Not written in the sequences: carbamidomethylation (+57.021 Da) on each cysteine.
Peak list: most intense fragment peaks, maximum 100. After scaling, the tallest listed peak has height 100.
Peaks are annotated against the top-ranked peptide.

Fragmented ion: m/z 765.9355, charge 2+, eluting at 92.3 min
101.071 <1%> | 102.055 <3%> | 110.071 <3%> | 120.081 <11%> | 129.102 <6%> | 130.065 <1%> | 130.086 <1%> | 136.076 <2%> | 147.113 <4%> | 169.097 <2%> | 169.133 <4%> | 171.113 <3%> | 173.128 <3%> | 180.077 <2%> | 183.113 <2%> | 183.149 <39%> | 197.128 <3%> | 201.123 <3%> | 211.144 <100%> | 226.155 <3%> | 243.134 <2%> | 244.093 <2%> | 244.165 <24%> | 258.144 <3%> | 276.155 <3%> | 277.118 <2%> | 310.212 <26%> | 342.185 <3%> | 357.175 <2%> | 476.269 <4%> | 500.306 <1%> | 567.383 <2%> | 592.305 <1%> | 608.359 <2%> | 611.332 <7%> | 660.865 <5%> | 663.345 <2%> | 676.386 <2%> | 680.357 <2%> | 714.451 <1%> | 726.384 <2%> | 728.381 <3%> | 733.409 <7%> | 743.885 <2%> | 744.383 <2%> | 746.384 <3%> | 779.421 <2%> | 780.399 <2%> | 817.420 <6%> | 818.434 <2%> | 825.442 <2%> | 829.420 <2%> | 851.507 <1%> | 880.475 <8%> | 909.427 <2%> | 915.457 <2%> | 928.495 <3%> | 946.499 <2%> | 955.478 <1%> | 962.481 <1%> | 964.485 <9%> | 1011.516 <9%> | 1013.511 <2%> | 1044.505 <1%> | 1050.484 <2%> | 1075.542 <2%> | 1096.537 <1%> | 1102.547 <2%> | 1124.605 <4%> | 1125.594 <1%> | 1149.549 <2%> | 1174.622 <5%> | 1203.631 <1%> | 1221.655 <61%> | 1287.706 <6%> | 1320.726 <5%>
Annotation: y1 +K (147.113) | y2 +E (276.155) | y4 +TV (476.269) | y6 +SL (676.386) | y7 +G (733.409) | y8 +F (880.475) | y9 +M (1011.516) | y10 +L (1124.605) | y11 +P (1221.655) | y11++ (611.332) | y12 +V (1320.726) | y12++ (660.865) | b2 +PL (211.144) | b3 +V (310.212) | y1-H2O (129.102) | y1-NH3 (130.086) | y2-H2O (258.144) | y11-H2O (1203.631) | a2 (183.149) | int. VP-CO (169.133) | int. SL-CO (173.128) | int. SL-H2O (183.113) | int. VP (197.128) | int. SL (201.123) | int. PLM (342.185) | imm E (102.055) | imm F (120.081)
Sequence: PLVPLMFGSLTVEK
Confidence: 0.99
Other possibilities: n/a
Error: +2.4 ppm
Share of listed intensity explained: 71%
Bond coverage: 10 of 13
Protein: Acyl-protein thioesterase 1 (LYPLA1, O75608)
Location: 175-188
Organism: Homo sapiens
Measured neutral mass: 1529.856 Da

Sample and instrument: Sample species: Homo sapiens. Experimental condition: extract: whole proteome; method: triplex SILAC (light/medium/heavy), basic reversed-phase fractionation, Q Exactive; silac mix: light DMSO, medium lenalidomide 1 uM, heavy lenalidomide 10 uM; fraction: 01. Dissociation method: HCD.